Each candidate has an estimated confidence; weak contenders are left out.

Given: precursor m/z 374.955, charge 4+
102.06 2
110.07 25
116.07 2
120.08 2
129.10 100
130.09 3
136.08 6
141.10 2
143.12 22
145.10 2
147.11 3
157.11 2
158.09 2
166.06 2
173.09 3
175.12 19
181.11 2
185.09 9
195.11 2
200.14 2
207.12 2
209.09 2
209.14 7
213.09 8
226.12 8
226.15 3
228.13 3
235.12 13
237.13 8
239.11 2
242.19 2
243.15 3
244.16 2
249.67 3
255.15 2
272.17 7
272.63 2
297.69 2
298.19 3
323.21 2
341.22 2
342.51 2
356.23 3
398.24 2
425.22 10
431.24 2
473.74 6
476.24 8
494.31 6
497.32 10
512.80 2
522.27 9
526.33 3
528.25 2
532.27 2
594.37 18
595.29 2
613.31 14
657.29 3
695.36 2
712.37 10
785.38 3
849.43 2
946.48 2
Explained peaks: 175.12 y1 +R, 476.24 y4 +TAE, 613.31 y5 +H, 712.37 y6 +V, 849.43 y7 +H, 425.22 y7++, 946.48 y8 +P, 473.74 y8++, 522.27 y9++ +P, 242.19 b2 +LK, 157.11 y1-H2O, 158.09 y1-NH3, 595.29 y5-H2O, 431.24 internal PPHV, 102.06 imm. E, 110.07 imm. H
Proposed sequence: LKPDPPHVHTAER
Posterior probability: 0.99
Molecular formula: C66H105N21O19
Theoretical neutral mass: 1495.7896 Da
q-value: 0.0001
Residues whose order the peaks leave open: L1-K2, P3-D4, T10-E12

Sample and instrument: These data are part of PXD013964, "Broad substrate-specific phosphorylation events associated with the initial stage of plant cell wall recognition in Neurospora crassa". Origin (species): Neurospora crassa. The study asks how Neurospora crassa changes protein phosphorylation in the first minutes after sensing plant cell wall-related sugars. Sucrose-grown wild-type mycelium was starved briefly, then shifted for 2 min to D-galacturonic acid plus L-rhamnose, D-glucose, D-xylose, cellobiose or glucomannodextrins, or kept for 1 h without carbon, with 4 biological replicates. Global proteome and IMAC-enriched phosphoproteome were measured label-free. Recorded for this sample: strain: FGSC 2489; genotype: wild type; medium: Vogel's salts, pre-grown on 2% sucrose; treatment: glucomannodextrins; dose: 2 mM; time: 2 minute. Proteins were subjected to digestion with trypsin. Tandem mass spectra were obtained on Q Exactive.